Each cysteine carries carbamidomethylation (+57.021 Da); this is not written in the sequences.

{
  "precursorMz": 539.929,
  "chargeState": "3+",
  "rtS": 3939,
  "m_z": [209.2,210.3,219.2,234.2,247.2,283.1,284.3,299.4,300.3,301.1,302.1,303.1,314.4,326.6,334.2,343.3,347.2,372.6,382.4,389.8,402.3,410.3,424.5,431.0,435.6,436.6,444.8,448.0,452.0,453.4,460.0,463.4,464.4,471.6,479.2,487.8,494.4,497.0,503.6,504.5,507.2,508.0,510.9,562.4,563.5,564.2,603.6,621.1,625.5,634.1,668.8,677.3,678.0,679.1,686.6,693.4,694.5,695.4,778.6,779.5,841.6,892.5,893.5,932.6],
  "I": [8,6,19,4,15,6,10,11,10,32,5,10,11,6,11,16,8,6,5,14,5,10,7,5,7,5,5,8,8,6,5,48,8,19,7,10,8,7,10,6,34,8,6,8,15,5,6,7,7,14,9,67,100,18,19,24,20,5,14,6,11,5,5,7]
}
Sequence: FVSPVYFTDCNLR
Conf.: 99%
Modifications: only the fixed ones
Elemental formula: C74H108N18O21S
Calculated mass: 1616.7657 Da
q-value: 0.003
Residues the ladder does not order: F1-V2, P4-Y6, N11-R13
Identified fragments:
402.3 y3
562.4 y4
677.3 y5
389.8 y6++
463.4 y7++
686.6 y11++
247.2 b2
334.2 b3
693.4 b6
347.2 b6++
471.6 b8++
219.2 a2

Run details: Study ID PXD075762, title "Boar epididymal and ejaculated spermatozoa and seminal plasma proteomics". This one is from Sus scrofa domesticus. Conditions of this sample: strain: Pietrain; material: ejaculated spermatozoa; health: mature fertile; fraction: gel band 3; extract: SDS extraction, SDS-PAGE in-gel tryptic digest. Protein digestion was performed with trypsin. Fragment spectra were generated by CID and measured on LTQ Orbitrap Velos. Fragment tolerance: 0.5 m/z.